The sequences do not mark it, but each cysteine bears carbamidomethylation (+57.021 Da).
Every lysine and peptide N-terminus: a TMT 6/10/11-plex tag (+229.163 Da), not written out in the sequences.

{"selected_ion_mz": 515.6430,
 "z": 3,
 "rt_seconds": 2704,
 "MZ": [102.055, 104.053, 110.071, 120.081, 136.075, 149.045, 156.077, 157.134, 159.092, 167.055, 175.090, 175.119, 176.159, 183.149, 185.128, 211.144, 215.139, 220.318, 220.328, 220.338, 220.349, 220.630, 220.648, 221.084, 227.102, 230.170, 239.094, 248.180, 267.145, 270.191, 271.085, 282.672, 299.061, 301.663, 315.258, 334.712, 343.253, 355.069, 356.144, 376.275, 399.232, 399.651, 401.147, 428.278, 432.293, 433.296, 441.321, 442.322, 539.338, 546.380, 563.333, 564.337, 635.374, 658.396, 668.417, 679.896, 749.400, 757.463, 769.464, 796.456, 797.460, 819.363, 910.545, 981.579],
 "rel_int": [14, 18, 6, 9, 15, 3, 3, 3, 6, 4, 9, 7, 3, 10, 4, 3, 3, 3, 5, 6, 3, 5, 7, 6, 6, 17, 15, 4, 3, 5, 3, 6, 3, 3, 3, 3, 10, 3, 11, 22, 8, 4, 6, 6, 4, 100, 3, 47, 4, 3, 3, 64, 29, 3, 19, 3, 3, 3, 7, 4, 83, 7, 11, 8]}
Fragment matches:
ion	m/z
y1	376.28
y2	433.30
y3	564.34
y3++	282.67
y4	635.37
b1	343.25
b2	442.32
b4	668.42
b5	797.46
b6	910.55
b7	981.58
a1	315.26
a5	769.46
internal LA-CO	157.13
internal LA	185.13
internal PE	227.10
internal PEE	356.14
imm. E	102.06
imm. M	104.05
tag ion	230.17
Peptide: IVPEELAMGK 0.99
Error: +1.4 ppm; Intensity explained: 69%; Bonds covered: 8 of 9; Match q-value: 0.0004; Neutral mass: 1543.907 Da

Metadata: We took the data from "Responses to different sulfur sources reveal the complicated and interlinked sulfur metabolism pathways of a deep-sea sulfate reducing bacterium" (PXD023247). Species of origin: Oceanidesulfovibrio marinus. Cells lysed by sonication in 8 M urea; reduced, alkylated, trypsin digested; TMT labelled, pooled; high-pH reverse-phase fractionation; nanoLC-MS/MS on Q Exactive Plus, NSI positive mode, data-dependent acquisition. Conditions of this sample: run type: fraction series; strain: CS1; material: cells. Enzymatic digestion was performed using trypsin. The fragmentation method was HCD, and the measurements were made on Q Exactive Plus.